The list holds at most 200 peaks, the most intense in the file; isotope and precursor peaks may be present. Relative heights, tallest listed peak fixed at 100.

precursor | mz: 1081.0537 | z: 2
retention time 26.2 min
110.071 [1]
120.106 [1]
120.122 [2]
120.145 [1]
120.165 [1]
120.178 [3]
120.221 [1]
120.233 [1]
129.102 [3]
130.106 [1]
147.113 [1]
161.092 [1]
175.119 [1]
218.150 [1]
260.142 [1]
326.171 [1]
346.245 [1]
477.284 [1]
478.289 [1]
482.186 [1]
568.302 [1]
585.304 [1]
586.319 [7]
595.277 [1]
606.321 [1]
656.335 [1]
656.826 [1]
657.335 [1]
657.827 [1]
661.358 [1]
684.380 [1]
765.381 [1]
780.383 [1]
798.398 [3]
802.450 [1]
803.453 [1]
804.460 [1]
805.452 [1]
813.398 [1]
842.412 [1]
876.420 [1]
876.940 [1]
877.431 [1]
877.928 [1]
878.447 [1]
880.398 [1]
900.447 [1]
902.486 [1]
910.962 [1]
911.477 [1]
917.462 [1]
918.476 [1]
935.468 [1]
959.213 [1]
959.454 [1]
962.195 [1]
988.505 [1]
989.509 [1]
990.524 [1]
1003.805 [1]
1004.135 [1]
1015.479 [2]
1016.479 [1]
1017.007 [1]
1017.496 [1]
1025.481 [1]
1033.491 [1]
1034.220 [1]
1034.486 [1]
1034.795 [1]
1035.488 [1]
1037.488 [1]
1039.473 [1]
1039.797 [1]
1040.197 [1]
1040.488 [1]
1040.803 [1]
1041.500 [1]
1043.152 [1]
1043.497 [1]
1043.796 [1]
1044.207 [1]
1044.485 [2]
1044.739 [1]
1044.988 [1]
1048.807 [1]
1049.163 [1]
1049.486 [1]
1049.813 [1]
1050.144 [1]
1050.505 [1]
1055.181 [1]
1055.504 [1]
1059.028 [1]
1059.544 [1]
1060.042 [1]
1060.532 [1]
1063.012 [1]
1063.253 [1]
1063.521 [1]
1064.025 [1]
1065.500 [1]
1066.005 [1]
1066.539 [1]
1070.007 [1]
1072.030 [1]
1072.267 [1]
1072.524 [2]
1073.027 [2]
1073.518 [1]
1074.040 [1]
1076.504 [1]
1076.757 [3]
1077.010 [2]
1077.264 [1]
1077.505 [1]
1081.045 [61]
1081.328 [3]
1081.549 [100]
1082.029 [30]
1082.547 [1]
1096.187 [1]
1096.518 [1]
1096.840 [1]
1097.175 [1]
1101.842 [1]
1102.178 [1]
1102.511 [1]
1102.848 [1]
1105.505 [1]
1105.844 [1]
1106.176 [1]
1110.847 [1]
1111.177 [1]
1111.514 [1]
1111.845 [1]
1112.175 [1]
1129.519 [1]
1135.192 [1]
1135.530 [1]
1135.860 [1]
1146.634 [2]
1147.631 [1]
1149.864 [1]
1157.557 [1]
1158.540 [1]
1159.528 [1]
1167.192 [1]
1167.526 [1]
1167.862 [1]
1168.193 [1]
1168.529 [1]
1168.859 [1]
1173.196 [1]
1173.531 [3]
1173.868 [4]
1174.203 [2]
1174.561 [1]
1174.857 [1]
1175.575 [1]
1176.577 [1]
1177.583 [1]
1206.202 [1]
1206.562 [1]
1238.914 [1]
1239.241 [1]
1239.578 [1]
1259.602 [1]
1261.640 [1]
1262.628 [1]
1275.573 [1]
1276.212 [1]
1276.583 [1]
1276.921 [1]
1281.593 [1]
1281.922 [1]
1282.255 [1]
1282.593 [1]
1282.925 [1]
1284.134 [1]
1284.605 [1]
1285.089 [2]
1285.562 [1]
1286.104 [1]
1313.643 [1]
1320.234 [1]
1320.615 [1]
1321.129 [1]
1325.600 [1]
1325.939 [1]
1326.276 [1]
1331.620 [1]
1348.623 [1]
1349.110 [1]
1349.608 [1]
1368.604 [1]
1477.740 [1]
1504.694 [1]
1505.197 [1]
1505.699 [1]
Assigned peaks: 1072.524 p-NH3 2+, 1015.479 b9, 1146.634 y11, 1073.027 p-NH3 2+ iso1, 1072.030 p-H2O 2+, 1147.631 y11 iso1, 1016.479 b9 iso1, 175.119 y1, 900.447 b8, 1477.740 y14, 1261.640 y12, 661.358 y7, 1259.602 b11, 684.380 b6
Proposed peptides: {"ASQQLRSEDMIQISGTVAAR": 0.60}
Measured neutral mass: 2160.093 Da

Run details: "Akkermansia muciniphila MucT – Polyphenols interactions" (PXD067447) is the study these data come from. The sample analysed here came from Akkermansia muciniphila ATCC BAA-835. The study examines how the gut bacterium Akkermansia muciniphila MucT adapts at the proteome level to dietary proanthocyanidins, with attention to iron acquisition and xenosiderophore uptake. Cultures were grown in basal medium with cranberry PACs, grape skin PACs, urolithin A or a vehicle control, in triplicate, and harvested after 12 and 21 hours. The sample: strain: MucT (ATCC BAA-835); material: cells; medium: basal medium; treatment: vehicle control; time: 21 h. Enzymatic digestion was performed using trypsin. Instrument and fragmentation method: Orbitrap Exploris 480, HCD.